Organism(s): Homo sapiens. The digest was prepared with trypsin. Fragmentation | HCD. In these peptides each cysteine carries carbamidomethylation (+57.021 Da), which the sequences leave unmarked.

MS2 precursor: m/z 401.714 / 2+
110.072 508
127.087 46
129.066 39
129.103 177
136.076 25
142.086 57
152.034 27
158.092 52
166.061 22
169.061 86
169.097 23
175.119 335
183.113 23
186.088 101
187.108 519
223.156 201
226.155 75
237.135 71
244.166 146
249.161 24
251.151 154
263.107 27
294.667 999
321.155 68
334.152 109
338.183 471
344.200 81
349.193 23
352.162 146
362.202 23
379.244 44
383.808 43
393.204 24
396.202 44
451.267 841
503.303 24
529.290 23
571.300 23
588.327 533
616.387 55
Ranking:
1. DVHIYR: high, 90%
2. DVHLYR: very low, 5%
I/L variants: identical fragment masses.
Modified residues: none; Formula: C36H55N11O10; Theoretical neutral mass: 801.4133 Da; Residues the ladder does not order: none
Assigned peaks under the best match: 110.072 is immonium H | 136.076 is immonium Y | 158.092 is y1-NH3 | 175.119 is y1 | 187.108 is a2 | 223.156 is int. HI-CO | 237.135 is int. VH | 251.151 is int. HI | 294.667 is y4(2+) | 321.155 is y2-NH3 | 334.152 is b3-H2O | 338.183 is y2 | 344.200 is y5(2+) | 352.162 is b3 | 393.204 is precursor-NH3(2+) | 451.267 is y3 | 571.300 is y4-NH3 | 588.327 is y4